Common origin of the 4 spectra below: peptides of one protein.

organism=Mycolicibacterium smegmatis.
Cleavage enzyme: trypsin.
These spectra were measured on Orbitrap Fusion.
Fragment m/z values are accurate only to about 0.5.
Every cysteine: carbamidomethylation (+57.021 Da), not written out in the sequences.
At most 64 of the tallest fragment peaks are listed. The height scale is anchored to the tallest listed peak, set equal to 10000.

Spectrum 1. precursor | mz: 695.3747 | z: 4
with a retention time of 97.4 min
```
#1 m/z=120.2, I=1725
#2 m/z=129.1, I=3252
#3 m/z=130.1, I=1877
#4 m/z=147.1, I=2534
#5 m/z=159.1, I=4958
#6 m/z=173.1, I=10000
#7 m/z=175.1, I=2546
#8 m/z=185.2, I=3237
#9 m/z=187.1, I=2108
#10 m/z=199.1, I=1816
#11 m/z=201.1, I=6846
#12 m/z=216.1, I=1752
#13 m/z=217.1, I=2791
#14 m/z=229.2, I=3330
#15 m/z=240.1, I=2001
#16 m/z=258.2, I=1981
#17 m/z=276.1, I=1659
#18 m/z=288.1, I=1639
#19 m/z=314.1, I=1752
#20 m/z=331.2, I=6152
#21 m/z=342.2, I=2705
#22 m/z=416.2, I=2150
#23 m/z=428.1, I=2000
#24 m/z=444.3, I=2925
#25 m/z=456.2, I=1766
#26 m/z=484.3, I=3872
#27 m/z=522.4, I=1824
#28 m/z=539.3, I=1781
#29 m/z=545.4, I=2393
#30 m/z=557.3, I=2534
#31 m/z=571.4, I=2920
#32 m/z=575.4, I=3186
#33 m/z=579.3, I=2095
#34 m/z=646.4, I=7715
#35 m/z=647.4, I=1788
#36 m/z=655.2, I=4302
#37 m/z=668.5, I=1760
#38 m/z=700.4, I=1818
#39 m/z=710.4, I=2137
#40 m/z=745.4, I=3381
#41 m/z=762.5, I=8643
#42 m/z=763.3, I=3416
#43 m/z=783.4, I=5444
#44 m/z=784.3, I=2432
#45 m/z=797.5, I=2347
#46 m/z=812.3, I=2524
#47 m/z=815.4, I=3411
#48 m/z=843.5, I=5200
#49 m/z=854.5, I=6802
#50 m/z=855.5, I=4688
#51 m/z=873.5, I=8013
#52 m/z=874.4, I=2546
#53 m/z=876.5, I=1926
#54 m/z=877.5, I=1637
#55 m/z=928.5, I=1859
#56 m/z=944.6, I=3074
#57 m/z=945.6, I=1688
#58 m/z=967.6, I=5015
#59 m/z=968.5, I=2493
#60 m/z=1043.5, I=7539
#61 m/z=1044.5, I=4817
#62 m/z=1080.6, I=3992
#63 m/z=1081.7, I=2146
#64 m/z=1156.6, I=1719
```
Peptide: SIEKLEDLDLVSQDLLIAHAGELEK [0.99]
Peak assignments:
```
#1 m/z=120.2, I=1725 ?
#2 m/z=129.1, I=3252 y1-H2O+
#3 m/z=130.1, I=1877 ?
#4 m/z=147.1, I=2534 y1+
#5 m/z=159.1, I=4958 ?
#6 m/z=173.1, I=10000 a2+
#7 m/z=175.1, I=2546 ?
#8 m/z=185.2, I=3237 ?
#9 m/z=187.1, I=2108 ?
#10 m/z=199.1, I=1816 ?
#11 m/z=201.1, I=6846 b2+
#12 m/z=216.1, I=1752 ?
#13 m/z=217.1, I=2791 ?
#14 m/z=229.2, I=3330 ?
#15 m/z=240.1, I=2001 ?
#16 m/z=258.2, I=1981 y2-H2O+
#17 m/z=276.1, I=1659 y2+
#18 m/z=288.1, I=1639 y5++
#19 m/z=314.1, I=1752 ?
#20 m/z=331.2, I=6152 ?
#21 m/z=342.2, I=2705 ?
#22 m/z=416.2, I=2150 ?
#23 m/z=428.1, I=2000 ?
#24 m/z=444.3, I=2925 ?
#25 m/z=456.2, I=1766 ?
#26 m/z=484.3, I=3872 y9++
#27 m/z=522.4, I=1824 b9++
#28 m/z=539.3, I=1781 ?
#29 m/z=545.4, I=2393 ?
#30 m/z=557.3, I=2534 y5-H2O+
#31 m/z=571.4, I=2920 b5+
#32 m/z=575.4, I=3186 y5+
#33 m/z=579.3, I=2095 ?
#34 m/z=646.4, I=7715 y6+
#35 m/z=647.4, I=1788 y6+ M+1
#36 m/z=655.2, I=4302 y12++
#37 m/z=668.5, I=1760 ?
#38 m/z=700.4, I=1818 b6+
#39 m/z=710.4, I=2137 ?
#40 m/z=745.4, I=3381 ?
#41 m/z=762.5, I=8643 y14++
#42 m/z=763.3, I=3416 ?
#43 m/z=783.4, I=5444 y7+
#44 m/z=784.3, I=2432 y7+ M+1
#45 m/z=797.5, I=2347 b7-H2O+ or b22+++
#46 m/z=812.3, I=2524 y15++
#47 m/z=815.4, I=3411 b7+
#48 m/z=843.5, I=5200 ?
#49 m/z=854.5, I=6802 y8+
#50 m/z=855.5, I=4688 y8+ M+1
#51 m/z=873.5, I=8013 ?
#52 m/z=874.4, I=2546 ?
#53 m/z=876.5, I=1926 ?
#54 m/z=877.5, I=1637 ?
#55 m/z=928.5, I=1859 b8+
#56 m/z=944.6, I=3074 ?
#57 m/z=945.6, I=1688 ?
#58 m/z=967.6, I=5015 y9+
#59 m/z=968.5, I=2493 y9+ M+1
#60 m/z=1043.5, I=7539 b9+
#61 m/z=1044.5, I=4817 b9+ M+1
#62 m/z=1080.6, I=3992 y10+
#63 m/z=1081.7, I=2146 y10+ M+1
#64 m/z=1156.6, I=1719 b10+
```

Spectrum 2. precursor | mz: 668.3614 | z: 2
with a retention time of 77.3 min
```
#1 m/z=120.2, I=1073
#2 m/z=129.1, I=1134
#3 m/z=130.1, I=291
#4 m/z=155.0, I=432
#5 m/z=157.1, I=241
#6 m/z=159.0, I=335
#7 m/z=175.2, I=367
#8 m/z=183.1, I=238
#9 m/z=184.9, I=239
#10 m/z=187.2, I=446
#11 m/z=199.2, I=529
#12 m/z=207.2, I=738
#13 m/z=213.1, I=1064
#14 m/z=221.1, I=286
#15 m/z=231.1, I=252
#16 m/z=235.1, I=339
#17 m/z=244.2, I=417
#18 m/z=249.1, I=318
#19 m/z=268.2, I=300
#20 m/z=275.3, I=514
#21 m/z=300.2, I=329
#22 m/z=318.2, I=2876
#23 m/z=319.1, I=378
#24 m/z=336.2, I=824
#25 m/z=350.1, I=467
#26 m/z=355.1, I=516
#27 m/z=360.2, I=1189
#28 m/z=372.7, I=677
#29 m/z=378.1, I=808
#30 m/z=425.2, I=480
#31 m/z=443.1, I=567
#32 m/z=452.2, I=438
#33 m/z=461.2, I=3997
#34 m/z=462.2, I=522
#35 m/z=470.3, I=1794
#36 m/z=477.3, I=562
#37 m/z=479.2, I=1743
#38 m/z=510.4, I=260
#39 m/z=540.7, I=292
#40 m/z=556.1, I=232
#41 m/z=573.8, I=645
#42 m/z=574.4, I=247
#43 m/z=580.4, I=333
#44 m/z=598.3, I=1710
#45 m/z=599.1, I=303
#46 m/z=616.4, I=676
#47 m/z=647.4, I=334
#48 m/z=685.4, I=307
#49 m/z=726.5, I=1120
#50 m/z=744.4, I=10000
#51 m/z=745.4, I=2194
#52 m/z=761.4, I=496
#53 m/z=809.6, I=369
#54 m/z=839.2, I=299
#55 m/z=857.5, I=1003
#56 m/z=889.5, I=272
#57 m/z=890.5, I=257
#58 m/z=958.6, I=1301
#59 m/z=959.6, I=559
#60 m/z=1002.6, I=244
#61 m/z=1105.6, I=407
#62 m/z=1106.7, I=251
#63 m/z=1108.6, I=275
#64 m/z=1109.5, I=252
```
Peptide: [Acetyl]-TSFTIPGLSDKK [0.99]
Peak assignments:
```
#1 m/z=120.2, I=1073 imm(F)
#2 m/z=129.1, I=1134 y1-H2O+
#3 m/z=130.1, I=291 ?
#4 m/z=155.0, I=432 ?
#5 m/z=157.1, I=241 ?
#6 m/z=159.0, I=335 ?
#7 m/z=175.2, I=367 ?
#8 m/z=183.1, I=238 ?
#9 m/z=184.9, I=239 ?
#10 m/z=187.2, I=446 ?
#11 m/z=199.2, I=529 ?
#12 m/z=207.2, I=738 ?
#13 m/z=213.1, I=1064 b2-H2O+
#14 m/z=221.1, I=286 ?
#15 m/z=231.1, I=252 b2+
#16 m/z=235.1, I=339 ?
#17 m/z=244.2, I=417 ?
#18 m/z=249.1, I=318 ?
#19 m/z=268.2, I=300 ?
#20 m/z=275.3, I=514 y2+
#21 m/z=300.2, I=329 ?
#22 m/z=318.2, I=2876 ?
#23 m/z=319.1, I=378 ?
#24 m/z=336.2, I=824 ?
#25 m/z=350.1, I=467 a3+
#26 m/z=355.1, I=516 ?
#27 m/z=360.2, I=1189 b3-H2O+
#28 m/z=372.7, I=677 y7++
#29 m/z=378.1, I=808 b3+
#30 m/z=425.2, I=480 ?
#31 m/z=443.1, I=567 ?
#32 m/z=452.2, I=438 ?
#33 m/z=461.2, I=3997 b4-H2O+
#34 m/z=462.2, I=522 b4-H2O+ M+1
#35 m/z=470.3, I=1794 ?
#36 m/z=477.3, I=562 y4+
#37 m/z=479.2, I=1743 b4+
#38 m/z=510.4, I=260 ?
#39 m/z=540.7, I=292 ?
#40 m/z=556.1, I=232 ?
#41 m/z=573.8, I=645 ?
#42 m/z=574.4, I=247 b5-H2O+
#43 m/z=580.4, I=333 ?
#44 m/z=598.3, I=1710 ?
#45 m/z=599.1, I=303 ?
#46 m/z=616.4, I=676 ?
#47 m/z=647.4, I=334 y6+
#48 m/z=685.4, I=307 ?
#49 m/z=726.5, I=1120 y7-H2O+
#50 m/z=744.4, I=10000 y7+
#51 m/z=745.4, I=2194 y7+ M+1
#52 m/z=761.4, I=496 ?
#53 m/z=809.6, I=369 ?
#54 m/z=839.2, I=299 ?
#55 m/z=857.5, I=1003 y8+
#56 m/z=889.5, I=272 ?
#57 m/z=890.5, I=257 ?
#58 m/z=958.6, I=1301 y9+
#59 m/z=959.6, I=559 y9+ M+1
#60 m/z=1002.6, I=244 ?
#61 m/z=1105.6, I=407 y10+
#62 m/z=1106.7, I=251 y10+ M+1
#63 m/z=1108.6, I=275 ?
#64 m/z=1109.5, I=252 ?
```

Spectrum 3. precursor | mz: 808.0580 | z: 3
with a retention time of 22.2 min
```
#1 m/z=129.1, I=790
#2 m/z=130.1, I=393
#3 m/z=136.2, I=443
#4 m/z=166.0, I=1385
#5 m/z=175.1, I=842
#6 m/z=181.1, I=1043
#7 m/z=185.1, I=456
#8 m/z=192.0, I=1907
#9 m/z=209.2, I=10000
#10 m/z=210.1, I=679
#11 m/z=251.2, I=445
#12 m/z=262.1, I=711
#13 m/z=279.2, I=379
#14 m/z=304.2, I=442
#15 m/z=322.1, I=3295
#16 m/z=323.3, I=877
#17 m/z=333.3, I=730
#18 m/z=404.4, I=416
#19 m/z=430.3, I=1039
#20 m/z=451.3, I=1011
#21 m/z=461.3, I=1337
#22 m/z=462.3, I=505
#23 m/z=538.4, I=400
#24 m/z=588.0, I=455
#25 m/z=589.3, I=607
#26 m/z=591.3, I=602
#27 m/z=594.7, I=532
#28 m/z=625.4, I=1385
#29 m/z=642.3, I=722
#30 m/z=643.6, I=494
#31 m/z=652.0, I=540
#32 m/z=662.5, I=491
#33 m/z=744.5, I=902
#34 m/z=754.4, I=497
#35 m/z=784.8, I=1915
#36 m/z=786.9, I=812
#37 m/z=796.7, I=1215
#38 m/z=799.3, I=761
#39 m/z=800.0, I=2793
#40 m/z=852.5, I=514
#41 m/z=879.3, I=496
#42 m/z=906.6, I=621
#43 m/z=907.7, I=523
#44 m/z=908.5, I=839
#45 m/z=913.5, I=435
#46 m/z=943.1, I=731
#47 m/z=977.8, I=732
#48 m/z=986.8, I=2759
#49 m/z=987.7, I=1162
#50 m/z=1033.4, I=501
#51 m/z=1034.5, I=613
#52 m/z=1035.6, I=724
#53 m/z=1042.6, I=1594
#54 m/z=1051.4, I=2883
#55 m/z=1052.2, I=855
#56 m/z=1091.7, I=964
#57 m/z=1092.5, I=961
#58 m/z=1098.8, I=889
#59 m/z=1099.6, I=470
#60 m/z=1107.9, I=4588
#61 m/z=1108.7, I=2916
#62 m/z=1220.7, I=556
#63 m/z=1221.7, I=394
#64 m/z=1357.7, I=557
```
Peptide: AHLESAGGQLTHEGQSTEKGAADK [0.99]
Peak assignments:
```
#1 m/z=129.1, I=790 y1-H2O+
#2 m/z=130.1, I=393 ?
#3 m/z=136.2, I=443 ?
#4 m/z=166.0, I=1385 ?
#5 m/z=175.1, I=842 ?
#6 m/z=181.1, I=1043 a2+
#7 m/z=185.1, I=456 ?
#8 m/z=192.0, I=1907 ?
#9 m/z=209.2, I=10000 b2+
#10 m/z=210.1, I=679 ?
#11 m/z=251.2, I=445 ?
#12 m/z=262.1, I=711 y2+
#13 m/z=279.2, I=379 ?
#14 m/z=304.2, I=442 b3-H2O+
#15 m/z=322.1, I=3295 b3+
#16 m/z=323.3, I=877 ?
#17 m/z=333.3, I=730 y3+
#18 m/z=404.4, I=416 y4+
#19 m/z=430.3, I=1039 ?
#20 m/z=451.3, I=1011 b4+
#21 m/z=461.3, I=1337 y5+
#22 m/z=462.3, I=505 y5+ M+1
#23 m/z=538.4, I=400 b5+
#24 m/z=588.0, I=455 ?
#25 m/z=589.3, I=607 y6+
#26 m/z=591.3, I=602 b6-H2O+
#27 m/z=594.7, I=532 ?
#28 m/z=625.4, I=1385 ?
#29 m/z=642.3, I=722 ?
#30 m/z=643.6, I=494 ?
#31 m/z=652.0, I=540 ?
#32 m/z=662.5, I=491 ?
#33 m/z=744.5, I=902 ?
#34 m/z=754.4, I=497 ?
#35 m/z=784.8, I=1915 y23+++
#36 m/z=786.9, I=812 y15++
#37 m/z=796.7, I=1215 ?
#38 m/z=799.3, I=761 ?
#39 m/z=800.0, I=2793 ?
#40 m/z=852.5, I=514 ?
#41 m/z=879.3, I=496 ?
#42 m/z=906.6, I=621 y9+
#43 m/z=907.7, I=523 ?
#44 m/z=908.5, I=839 b18-H2O++
#45 m/z=913.5, I=435 ?
#46 m/z=943.1, I=731 y19++
#47 m/z=977.8, I=732 ?
#48 m/z=986.8, I=2759 y20++
#49 m/z=987.7, I=1162 ?
#50 m/z=1033.4, I=501 ?
#51 m/z=1034.5, I=613 y10+
#52 m/z=1035.6, I=724 ?
#53 m/z=1042.6, I=1594 ?
#54 m/z=1051.4, I=2883 y21++
#55 m/z=1052.2, I=855 ?
#56 m/z=1091.7, I=964 y11+
#57 m/z=1092.5, I=961 ?
#58 m/z=1098.8, I=889 y22-H2O++
#59 m/z=1099.6, I=470 ?
#60 m/z=1107.9, I=4588 y22++
#61 m/z=1108.7, I=2916 ?
#62 m/z=1220.7, I=556 y12+
#63 m/z=1221.7, I=394 y12+ M+1
#64 m/z=1357.7, I=557 y13+
```

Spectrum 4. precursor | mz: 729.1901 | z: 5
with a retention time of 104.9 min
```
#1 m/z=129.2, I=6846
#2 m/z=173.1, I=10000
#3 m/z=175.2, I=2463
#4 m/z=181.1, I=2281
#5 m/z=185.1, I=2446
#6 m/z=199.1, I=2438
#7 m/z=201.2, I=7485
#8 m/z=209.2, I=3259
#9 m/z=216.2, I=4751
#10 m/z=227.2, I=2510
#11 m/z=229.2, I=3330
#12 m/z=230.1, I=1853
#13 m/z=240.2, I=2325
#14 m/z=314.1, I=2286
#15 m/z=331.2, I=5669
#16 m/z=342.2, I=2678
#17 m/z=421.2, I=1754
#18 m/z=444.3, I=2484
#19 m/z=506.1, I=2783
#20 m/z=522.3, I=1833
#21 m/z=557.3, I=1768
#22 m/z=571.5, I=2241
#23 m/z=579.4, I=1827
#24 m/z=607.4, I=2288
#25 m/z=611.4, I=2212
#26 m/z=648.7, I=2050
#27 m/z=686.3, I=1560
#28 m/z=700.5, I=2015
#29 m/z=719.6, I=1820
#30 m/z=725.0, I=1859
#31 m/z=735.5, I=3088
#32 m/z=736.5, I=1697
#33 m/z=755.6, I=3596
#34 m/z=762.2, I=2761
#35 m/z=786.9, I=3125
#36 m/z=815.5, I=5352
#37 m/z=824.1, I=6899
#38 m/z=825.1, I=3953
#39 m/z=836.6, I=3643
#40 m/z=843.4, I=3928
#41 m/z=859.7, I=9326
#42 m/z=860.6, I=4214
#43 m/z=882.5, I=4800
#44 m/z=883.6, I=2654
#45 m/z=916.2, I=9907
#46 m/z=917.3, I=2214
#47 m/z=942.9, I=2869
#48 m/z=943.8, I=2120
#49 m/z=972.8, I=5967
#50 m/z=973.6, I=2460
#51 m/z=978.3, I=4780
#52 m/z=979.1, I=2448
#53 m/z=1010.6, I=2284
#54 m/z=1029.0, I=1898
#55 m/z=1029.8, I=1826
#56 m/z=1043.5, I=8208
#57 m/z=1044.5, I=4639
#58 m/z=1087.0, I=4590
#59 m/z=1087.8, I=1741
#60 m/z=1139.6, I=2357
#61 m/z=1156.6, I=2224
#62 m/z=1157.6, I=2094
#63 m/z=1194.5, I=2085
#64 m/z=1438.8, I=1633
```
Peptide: SIEKLEDLDLVSQDLLIAHAGELEKFQWFVR [0.99]
Peak assignments:
```
#1 m/z=129.2, I=6846 ?
#2 m/z=173.1, I=10000 a2+
#3 m/z=175.2, I=2463 y1+
#4 m/z=181.1, I=2281 ?
#5 m/z=185.1, I=2446 ?
#6 m/z=199.1, I=2438 ?
#7 m/z=201.2, I=7485 b2+
#8 m/z=209.2, I=3259 ?
#9 m/z=216.2, I=4751 ?
#10 m/z=227.2, I=2510 ?
#11 m/z=229.2, I=3330 ?
#12 m/z=230.1, I=1853 ?
#13 m/z=240.2, I=2325 ?
#14 m/z=314.1, I=2286 ?
#15 m/z=331.2, I=5669 ?
#16 m/z=342.2, I=2678 ?
#17 m/z=421.2, I=1754 y3+
#18 m/z=444.3, I=2484 ?
#19 m/z=506.1, I=2783 y7++
#20 m/z=522.3, I=1833 b9++
#21 m/z=557.3, I=1768 ?
#22 m/z=571.5, I=2241 b5+
#23 m/z=579.4, I=1827 ?
#24 m/z=607.4, I=2288 y4+
#25 m/z=611.4, I=2212 y15+++
#26 m/z=648.7, I=2050 ?
#27 m/z=686.3, I=1560 ?
#28 m/z=700.5, I=2015 b6+
#29 m/z=719.6, I=1820 ?
#30 m/z=725.0, I=1859 ?
#31 m/z=735.5, I=3088 y5+
#32 m/z=736.5, I=1697 y5+ M+1
#33 m/z=755.6, I=3596 y12++
#34 m/z=762.2, I=2761 ?
#35 m/z=786.9, I=3125 ?
#36 m/z=815.5, I=5352 b7+
#37 m/z=824.1, I=6899 y13++
#38 m/z=825.1, I=3953 ?
#39 m/z=836.6, I=3643 ?
#40 m/z=843.4, I=3928 ?
#41 m/z=859.7, I=9326 y14++
#42 m/z=860.6, I=4214 ?
#43 m/z=882.5, I=4800 y6+
#44 m/z=883.6, I=2654 y6+ M+1
#45 m/z=916.2, I=9907 y15++
#46 m/z=917.3, I=2214 ?
#47 m/z=942.9, I=2869 ?
#48 m/z=943.8, I=2120 ?
#49 m/z=972.8, I=5967 y16++
#50 m/z=973.6, I=2460 ?
#51 m/z=978.3, I=4780 ?
#52 m/z=979.1, I=2448 ?
#53 m/z=1010.6, I=2284 y7+
#54 m/z=1029.0, I=1898 y17++
#55 m/z=1029.8, I=1826 ?
#56 m/z=1043.5, I=8208 b9+
#57 m/z=1044.5, I=4639 b9+ M+1
#58 m/z=1087.0, I=4590 y18++
#59 m/z=1087.8, I=1741 ?
#60 m/z=1139.6, I=2357 y8+
#61 m/z=1156.6, I=2224 b10+
#62 m/z=1157.6, I=2094 ?
#63 m/z=1194.5, I=2085 y20++
#64 m/z=1438.8, I=1633 y11+
```

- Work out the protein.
  DNA protection during starvation protein (dps, A0R692).

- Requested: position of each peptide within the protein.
  TSFTIPGLSDKK (2-13), SIEKLEDLDLVSQDLLIAHAGELEK (123-147), SIEKLEDLDLVSQDLLIAHAGELEKFQWFVR (123-153), AHLESAGGQLTHEGQSTEKGAADK (154-177).

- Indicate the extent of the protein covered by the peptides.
  The protein has 183 residues and they cover 67 of them (37%).